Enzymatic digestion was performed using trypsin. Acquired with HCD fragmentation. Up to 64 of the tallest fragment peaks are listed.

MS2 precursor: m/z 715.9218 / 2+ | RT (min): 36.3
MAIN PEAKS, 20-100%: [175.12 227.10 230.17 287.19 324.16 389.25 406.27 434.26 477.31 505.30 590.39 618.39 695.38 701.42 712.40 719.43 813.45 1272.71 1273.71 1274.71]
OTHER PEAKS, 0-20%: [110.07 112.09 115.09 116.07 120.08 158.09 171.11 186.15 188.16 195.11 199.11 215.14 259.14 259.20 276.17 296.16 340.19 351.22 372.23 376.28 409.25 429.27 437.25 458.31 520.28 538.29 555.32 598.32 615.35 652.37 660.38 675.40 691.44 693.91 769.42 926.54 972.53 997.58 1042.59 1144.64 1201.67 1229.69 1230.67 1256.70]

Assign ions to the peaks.
y1 +R (175.12), y2 +T (276.17), y3 +L (389.25), y5 +PE (615.35), y6 +P (712.40), y7 +T (813.45), y8 +I (926.54), y9 +A (997.58), y10 +F (1144.64), b1 +[TMT6plex]-G (287.19), b2 +F (434.26), b3 +A (505.30), b4 +I (618.39), b5 +T (719.43), b8 +PPE (1042.59), y1-NH3 (158.09), y2-NH3 (259.14), y3-NH3 (372.23), y5-NH3 (598.32), y6-NH3 (695.38), b5-H2O (701.42), a1 (259.20), a2 (406.27), a3 (477.31), a4 (590.39), a5 (691.44), internal-TP-CO (171.11), internal-PP (195.11), internal-TP (199.11), internal-IT (215.14), internal-PE (227.10), internal-TPP (296.16), internal-PPE (324.16), internal-PEL (340.19), internal-ITPP (409.25), internal-PPEL (437.25), internal-PPELT (538.29), imm R-NH3 (112.09), imm F (120.08), intact tag (230.17)

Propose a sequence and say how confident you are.
- [TMT6plex]-GFAITPPELTR (99%)

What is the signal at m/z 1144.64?
m/z 1144.64, ion y10, the last 10 residues (FAITPPELTR), charge 1+.